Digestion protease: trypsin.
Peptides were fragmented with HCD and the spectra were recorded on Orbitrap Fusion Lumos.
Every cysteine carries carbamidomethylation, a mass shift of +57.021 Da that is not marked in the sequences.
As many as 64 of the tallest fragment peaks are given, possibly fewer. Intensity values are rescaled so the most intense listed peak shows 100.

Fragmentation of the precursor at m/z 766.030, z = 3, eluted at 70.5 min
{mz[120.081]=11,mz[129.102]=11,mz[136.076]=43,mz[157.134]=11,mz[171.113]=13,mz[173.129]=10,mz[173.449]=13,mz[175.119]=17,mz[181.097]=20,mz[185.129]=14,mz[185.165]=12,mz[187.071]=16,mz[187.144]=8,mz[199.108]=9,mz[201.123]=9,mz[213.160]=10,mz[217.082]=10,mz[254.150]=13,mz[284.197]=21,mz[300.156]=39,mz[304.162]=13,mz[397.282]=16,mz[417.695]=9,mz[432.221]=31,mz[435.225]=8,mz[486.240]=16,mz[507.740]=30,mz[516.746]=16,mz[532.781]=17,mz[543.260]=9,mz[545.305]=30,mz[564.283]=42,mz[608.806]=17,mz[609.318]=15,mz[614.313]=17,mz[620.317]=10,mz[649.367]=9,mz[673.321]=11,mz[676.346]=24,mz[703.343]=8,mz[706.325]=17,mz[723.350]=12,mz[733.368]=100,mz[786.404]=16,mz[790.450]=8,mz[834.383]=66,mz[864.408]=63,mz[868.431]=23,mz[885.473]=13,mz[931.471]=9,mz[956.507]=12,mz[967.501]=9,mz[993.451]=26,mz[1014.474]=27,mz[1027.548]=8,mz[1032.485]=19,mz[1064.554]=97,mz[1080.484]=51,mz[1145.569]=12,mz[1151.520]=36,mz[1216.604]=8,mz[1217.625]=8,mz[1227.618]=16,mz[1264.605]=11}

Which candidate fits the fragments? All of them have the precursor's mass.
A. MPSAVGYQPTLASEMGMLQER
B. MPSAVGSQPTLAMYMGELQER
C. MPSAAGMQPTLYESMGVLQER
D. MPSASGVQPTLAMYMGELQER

A; MPSAVGYQPTLASEMGMLQER.

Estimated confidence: good
Explained peaks:
y1+ 175.119
y2+ 304.162
y3+ 432.221
y4+ 545.305
y5+ 676.346
y6+ 733.368
y7+ 864.408
y8+ 993.451
y9+ 1080.484
y10+ 1151.520
y11+ 1264.605
b5+ 486.240
b6+ 543.260
b7+ 706.325
b8+ 834.383
b10+ 1032.485
b11+ 1145.569
b12+ 1216.604
y13-NH3++ 723.350
b10-H2O+ 1014.474
internal AV 171.113
internal PT-H2O 181.097
internal PT 199.108
internal SE 217.082
imm. Y 136.076
Apparently also in the isolation window: ALVIIGGDDSNTNAAVLAEYYK [z=3] - b2+ 185.129, b3+ 284.197, b4+ 397.282, y5+ 673.321, y6+ 786.404, y7+ 885.473, y8+ 956.507, y9+ 1027.548